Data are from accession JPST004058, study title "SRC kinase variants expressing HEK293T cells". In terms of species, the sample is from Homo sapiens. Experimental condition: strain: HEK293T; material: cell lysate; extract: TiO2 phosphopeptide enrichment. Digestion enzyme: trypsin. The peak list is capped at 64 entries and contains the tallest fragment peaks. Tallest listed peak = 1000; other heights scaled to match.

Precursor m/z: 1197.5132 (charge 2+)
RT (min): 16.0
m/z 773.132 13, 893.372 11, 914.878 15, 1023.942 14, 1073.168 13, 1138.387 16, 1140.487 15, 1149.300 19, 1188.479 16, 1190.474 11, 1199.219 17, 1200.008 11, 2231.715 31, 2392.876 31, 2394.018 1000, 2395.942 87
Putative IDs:
1. GGGAGGSSVGTGGGGTGGVGGGAGSEDSGDR (toss-up, 60%)
2. another sequence or form (toss-up, 40%)
Precursor neutral mass: 2393.012 Da
Peak labels:
y9	893.372
y29 2+	1140.487
precursor	2394.018